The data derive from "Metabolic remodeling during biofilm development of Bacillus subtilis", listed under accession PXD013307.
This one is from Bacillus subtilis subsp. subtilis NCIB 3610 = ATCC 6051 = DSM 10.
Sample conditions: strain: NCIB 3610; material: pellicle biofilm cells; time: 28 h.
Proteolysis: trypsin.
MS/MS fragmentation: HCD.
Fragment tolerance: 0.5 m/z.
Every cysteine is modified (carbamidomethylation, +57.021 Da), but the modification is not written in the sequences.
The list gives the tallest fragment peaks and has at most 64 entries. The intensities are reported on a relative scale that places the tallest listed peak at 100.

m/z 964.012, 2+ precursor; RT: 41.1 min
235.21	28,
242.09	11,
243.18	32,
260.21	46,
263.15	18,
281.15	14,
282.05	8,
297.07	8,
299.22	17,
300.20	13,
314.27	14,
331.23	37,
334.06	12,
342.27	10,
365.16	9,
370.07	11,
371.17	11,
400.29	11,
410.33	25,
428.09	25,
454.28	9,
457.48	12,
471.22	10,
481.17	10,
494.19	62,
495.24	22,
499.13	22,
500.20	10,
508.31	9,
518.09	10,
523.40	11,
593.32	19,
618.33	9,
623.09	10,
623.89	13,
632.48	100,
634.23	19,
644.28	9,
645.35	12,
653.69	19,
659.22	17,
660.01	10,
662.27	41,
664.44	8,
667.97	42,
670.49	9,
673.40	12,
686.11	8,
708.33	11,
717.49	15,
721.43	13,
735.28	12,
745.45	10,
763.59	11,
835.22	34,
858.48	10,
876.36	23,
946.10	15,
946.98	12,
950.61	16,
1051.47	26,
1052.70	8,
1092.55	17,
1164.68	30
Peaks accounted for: 632.48 is b12^2; 494.19 is y4; 260.21 is y2; 667.97 is b13^2; 662.27 is b6; 331.23 is y3; 835.22 is y8; 243.18 is y2-NH3; 1164.68 is y11; 1051.47 is y10; 428.09 is b4; 410.33 is b4-H2O; 876.36 is b8; 495.24 is y4+i; 499.13 is b5; 593.32 is y5; 634.23 is a6; 299.22 is b3; 1092.55 is b10; 950.61 is y9; 281.15 is b3-H2O; 721.43 is y7; 645.35 is b6-NH3; 735.28 is a7; 242.09 is y2-H2O; 400.29 is a4; 745.45 is b7-H2O; 471.22 is a5; 500.20 is b5+i; 858.48 is b8-H2O; 481.17 is b5-H2O; 644.28 is b6-H2O; 664.44 is y6
Potential peptides:
1. KGLEAYTLTDNGAVYAIK - firm
Modified residues: none; Intensity explained: 68%; Bonds covered: 14 of 17; Source protein: ATP-dependent protease PrkA (prkA, P39134); Organism: Bacillus subtilis